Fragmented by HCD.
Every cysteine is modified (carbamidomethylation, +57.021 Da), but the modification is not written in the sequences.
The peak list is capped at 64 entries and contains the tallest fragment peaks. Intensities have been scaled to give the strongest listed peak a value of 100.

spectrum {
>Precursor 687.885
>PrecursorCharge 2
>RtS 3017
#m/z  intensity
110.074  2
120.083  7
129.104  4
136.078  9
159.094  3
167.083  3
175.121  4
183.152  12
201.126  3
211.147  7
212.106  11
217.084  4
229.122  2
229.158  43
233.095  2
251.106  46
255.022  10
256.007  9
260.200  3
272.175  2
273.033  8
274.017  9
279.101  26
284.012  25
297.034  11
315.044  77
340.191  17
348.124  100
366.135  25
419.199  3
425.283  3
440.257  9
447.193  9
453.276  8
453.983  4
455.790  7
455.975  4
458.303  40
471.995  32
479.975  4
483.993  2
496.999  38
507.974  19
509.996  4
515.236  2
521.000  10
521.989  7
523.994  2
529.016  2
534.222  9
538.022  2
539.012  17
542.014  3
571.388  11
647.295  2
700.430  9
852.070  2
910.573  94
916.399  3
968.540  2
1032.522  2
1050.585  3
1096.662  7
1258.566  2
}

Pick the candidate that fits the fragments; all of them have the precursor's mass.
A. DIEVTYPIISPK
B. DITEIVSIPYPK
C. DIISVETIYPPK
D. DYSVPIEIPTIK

(D)

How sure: near certain, 99%
Fragment annotation: [(129.104, "y1-H2O"), (136.078, "Imm-Y"), (183.152, "int(PI-CO)"), (211.147, "int(PI)"), (251.106, "a2"), (260.200, "y2"), (279.101, "b2"), (340.191, "int(PIE)"), (348.124, "b3-H2O"), (366.135, "b3"), (425.283, "int(IPTI)"), (447.193, "b4-H2O"), (453.276, "int(PIEI)"), (455.790, "y8 2+"), (458.303, "y4"), (571.388, "y5"), (700.430, "y6"), (910.573, "y8")]